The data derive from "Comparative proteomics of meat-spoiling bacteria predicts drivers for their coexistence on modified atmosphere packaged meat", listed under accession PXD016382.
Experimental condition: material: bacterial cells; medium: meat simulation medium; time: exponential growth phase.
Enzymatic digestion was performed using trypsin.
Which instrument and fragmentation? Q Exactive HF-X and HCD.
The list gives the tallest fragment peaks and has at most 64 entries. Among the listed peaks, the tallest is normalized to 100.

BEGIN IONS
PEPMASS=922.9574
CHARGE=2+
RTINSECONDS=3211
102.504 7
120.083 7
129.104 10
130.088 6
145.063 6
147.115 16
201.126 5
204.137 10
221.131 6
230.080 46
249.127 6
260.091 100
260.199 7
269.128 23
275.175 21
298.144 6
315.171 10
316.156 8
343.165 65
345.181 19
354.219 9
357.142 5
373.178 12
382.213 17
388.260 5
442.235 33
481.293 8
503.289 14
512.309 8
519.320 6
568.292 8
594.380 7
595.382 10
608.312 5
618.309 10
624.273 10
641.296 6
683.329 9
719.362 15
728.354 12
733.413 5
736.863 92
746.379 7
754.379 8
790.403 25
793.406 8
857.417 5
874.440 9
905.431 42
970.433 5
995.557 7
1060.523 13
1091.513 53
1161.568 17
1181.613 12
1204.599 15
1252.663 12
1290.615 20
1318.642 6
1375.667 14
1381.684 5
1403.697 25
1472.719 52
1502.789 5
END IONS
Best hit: SGDLPGNLWDATDDQIK
Probability: 90%
Modifications: none
Elemental formula: C79H121N21O30
Error: +22.4 ppm
Share of listed intensity explained: 57%
Backbone bonds with an ion: 14 of 16
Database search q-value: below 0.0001
Order not fixed by the main ion series: S1-G2, T12-D13
Assignments: 147.12 = y1, 260.20 = y2, 388.26 = y3, 503.29 = y4, 719.36 = y6, 790.40 = y7, 905.43 = y8, 1091.51 = y9, 1204.60 = y10, 1318.64 = y11, 1375.67 = y12, 1472.72 = y13, 736.86 = y13++, 793.41 = y14++, 145.06 = b2, 260.09 = b3, 373.18 = b4, 641.30 = b7, 754.38 = b8, 129.10 = y1-H2O, 130.09 = y1-NH3, 728.35 = y13-NH3++, 624.27 = b7-NH3, 345.18 = a4, 269.13 = PGN internal, 382.21 = LPGN internal, 568.29 = PGNLW internal